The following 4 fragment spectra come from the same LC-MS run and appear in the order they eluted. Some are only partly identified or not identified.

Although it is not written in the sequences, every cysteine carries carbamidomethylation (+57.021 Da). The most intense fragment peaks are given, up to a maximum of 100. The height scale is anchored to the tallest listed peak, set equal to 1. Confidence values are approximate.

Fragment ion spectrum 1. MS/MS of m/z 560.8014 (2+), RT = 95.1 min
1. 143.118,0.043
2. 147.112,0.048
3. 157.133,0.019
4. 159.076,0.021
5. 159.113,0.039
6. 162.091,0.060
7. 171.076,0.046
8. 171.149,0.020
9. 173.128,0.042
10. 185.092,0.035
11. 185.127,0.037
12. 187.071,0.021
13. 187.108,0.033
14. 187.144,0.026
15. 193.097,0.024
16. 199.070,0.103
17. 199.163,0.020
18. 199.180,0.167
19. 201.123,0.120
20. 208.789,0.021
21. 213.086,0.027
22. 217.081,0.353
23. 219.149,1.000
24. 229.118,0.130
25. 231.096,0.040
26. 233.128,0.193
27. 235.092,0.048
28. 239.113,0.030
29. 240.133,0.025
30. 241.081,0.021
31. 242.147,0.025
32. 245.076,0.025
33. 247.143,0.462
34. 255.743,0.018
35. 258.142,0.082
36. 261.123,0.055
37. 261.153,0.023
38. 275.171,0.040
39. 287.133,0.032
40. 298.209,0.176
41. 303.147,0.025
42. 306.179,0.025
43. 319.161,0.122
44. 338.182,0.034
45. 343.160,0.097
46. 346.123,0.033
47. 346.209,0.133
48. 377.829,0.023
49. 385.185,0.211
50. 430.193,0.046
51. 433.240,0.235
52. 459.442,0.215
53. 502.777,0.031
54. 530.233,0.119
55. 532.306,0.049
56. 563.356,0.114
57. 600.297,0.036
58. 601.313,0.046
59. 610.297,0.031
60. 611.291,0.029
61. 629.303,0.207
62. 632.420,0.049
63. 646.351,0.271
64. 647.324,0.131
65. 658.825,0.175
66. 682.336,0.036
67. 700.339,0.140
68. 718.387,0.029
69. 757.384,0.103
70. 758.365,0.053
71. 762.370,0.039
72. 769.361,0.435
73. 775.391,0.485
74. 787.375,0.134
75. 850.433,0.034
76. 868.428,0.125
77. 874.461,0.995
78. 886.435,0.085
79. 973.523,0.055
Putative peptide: FVVQ[Deamidated]NVSAQK, tentative, 55%; or FVVQN[Deamidated]VSAQK, tentative, 40%
Species: Homo sapiens
Assigned peaks, taking the likeliest candidate: 147.11 y1; 159.08 SA internal; 159.11 VS-CO internal; 187.11 VS internal; 201.12 VQ[Deamidated]-CO internal; 219.15 a2; 229.12 VQ[Deamidated] internal; 247.14 b2; 258.14 y2-NH3; 275.17 y2; 287.13 SAQ internal; 343.16 VQ[Deamidated]N internal; 346.21 b3; 430.19 Q[Deamidated]NVS internal; 433.24 y4; 532.31 y5; 646.35 y6; 757.38 b7-H2O; 758.37 b7-NH3; 775.39 b7; 874.46 y8; 973.52 y9

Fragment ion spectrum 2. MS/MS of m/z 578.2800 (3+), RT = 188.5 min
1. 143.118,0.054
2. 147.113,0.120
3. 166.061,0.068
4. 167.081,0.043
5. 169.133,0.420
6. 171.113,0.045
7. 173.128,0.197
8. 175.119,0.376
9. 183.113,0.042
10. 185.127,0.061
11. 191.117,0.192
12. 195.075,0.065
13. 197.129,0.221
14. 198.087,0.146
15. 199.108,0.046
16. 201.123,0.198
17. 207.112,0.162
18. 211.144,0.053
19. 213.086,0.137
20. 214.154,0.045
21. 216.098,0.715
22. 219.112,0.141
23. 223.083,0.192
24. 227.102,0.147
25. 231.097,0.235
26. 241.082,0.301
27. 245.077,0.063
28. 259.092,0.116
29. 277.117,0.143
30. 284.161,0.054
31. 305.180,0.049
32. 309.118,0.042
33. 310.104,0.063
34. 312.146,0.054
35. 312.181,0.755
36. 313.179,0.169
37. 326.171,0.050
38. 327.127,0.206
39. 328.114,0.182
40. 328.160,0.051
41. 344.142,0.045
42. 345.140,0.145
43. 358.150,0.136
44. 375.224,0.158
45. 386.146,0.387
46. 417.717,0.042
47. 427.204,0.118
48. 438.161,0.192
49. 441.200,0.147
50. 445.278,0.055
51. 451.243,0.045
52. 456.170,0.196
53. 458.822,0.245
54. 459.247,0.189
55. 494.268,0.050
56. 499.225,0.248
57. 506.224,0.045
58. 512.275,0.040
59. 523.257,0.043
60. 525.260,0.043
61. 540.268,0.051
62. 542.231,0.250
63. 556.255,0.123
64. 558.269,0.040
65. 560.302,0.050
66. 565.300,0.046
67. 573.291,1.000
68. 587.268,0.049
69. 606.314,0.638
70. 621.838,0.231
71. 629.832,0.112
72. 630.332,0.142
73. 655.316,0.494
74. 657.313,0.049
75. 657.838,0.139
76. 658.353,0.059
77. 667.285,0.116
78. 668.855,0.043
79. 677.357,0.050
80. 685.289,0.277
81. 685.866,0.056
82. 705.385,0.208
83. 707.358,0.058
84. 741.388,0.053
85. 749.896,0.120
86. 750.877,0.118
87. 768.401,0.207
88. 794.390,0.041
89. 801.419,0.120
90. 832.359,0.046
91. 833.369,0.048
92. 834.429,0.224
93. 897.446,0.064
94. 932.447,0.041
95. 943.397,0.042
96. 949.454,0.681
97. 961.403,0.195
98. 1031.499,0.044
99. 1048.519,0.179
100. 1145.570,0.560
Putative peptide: EESQIPVDEVFFHR at M+1, good, 90%
Chemical formula: C78H114N20O25; Species: Homo sapiens
Assigned peaks: 175.12 y1; 231.10 a2; 241.08 b2-H2O; 259.09 b2; 312.18 y2; 328.11 b3-H2O; 345.14 ESQ internal; 417.72 y6++; 441.20 PVDE internal; 456.17 b4-H2O; 459.25 y3; 523.26 EVFF internal; 540.27 PVDEV internal; 573.29 y9++; 587.27 b5; 606.31 y4; 629.83 y10++; 630.33 y10++ iso1; 705.39 y5; 834.43 y6; 949.45 y7; 1031.50 y8-NH3; 1048.52 y8; 1145.57 y9

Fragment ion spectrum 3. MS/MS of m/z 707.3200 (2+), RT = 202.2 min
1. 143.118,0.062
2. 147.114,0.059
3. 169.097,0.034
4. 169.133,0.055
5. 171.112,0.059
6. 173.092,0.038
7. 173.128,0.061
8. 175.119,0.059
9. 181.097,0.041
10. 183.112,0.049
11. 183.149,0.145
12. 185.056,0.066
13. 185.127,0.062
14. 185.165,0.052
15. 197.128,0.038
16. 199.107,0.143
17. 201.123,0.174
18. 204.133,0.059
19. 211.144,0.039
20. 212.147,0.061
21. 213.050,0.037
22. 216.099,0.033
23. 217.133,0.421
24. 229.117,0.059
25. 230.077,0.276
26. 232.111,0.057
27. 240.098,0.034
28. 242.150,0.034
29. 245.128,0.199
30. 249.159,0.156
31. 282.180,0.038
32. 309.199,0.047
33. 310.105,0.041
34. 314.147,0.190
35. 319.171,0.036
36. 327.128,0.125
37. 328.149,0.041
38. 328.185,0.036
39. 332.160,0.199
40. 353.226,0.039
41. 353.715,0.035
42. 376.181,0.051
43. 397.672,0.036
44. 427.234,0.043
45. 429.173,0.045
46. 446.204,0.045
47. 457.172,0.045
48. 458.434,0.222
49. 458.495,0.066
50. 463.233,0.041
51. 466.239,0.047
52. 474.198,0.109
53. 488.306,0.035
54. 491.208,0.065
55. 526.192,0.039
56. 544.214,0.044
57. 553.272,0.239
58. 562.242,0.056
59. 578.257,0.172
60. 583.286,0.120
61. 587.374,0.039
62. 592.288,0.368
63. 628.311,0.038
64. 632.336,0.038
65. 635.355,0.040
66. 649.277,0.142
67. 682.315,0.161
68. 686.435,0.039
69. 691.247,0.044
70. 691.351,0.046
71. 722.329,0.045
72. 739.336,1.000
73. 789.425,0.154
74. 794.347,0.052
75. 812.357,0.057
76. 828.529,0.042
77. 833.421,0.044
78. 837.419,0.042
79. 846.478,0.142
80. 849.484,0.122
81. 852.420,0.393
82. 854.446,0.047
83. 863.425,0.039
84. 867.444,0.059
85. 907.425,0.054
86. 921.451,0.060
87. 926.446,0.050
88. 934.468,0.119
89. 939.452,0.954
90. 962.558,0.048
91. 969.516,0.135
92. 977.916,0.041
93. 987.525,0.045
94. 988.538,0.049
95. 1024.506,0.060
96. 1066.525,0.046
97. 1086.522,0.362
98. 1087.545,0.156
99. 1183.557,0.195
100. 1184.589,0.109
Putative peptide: DNPFSLGESFGSR at M+1, good, 90%
Chemical formula: C61H89N17O22; Species: Homo sapiens
Assigned peaks: 143.12 LG-CO internal; 171.11 LG internal; 173.13 SL-CO internal; 175.12 y1; 183.11 SL-H2O internal; 201.12 SL internal; 213.05 b2-NH3; 217.13 PF-CO internal; 230.08 b2; 245.13 PF internal; 310.11 b3-NH3; 314.15 PFS-H2O internal; 319.17 y3; 327.13 b3; 332.16 PFS internal; 446.20 a4; 457.17 b4-NH3; 466.24 y4; 474.20 b4; 553.27 y5; 583.29 y11-H2O++; 592.29 y11++; 682.32 y6; 739.34 y7; 852.42 y8; 939.45 y9; 1086.52 y10

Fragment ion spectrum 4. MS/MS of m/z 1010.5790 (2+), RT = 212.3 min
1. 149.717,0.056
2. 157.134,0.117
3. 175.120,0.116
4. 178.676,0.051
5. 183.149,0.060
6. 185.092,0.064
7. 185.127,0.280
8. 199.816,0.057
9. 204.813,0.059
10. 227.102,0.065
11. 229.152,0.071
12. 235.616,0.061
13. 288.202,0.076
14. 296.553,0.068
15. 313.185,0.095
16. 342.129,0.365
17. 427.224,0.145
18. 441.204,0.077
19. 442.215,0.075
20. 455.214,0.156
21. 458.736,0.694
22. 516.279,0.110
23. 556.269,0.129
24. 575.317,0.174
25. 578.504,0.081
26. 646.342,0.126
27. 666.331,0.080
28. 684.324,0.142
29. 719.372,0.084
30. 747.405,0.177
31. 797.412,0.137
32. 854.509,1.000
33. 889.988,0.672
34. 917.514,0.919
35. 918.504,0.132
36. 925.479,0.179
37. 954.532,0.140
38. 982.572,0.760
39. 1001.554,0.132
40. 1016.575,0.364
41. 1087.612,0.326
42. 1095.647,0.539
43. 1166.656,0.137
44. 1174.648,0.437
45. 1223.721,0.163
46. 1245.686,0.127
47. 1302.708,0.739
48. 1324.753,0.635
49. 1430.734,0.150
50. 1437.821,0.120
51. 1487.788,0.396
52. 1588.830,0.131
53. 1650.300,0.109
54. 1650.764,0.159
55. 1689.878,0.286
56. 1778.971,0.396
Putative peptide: LKPEDITQIQPQ[Deamidated]QLVLR, tentative, 55%; or LKPEDITQIQPQQ[Deamidated]LVLR, tentative, 45%
Species: Homo sapiens
Assigned peaks, taking the likeliest candidate: 175.12 y1; 288.20 y2; 342.13 PED internal; 455.21 PEDI internal; 575.32 b10-NH3++; 684.32 PEDITQ internal; 854.51 y7; 889.99 y15++; 982.57 y8; 1001.55 prec-H2O++; 1095.65 y9; 1166.66 b10; 1223.72 y10; 1245.69 b11-H2O; 1324.75 y11; 1437.82 y12; 1778.97 y15

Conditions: The sample under study is from Homo sapiens. Conditions of this sample: strain: U2OS; material: whole cell lysate; method: SILAC (light vs heavy arginine), Q Exactive Top10 DDA. The peptides result from digestion with trypsin. MS/MS fragmentation: HCD.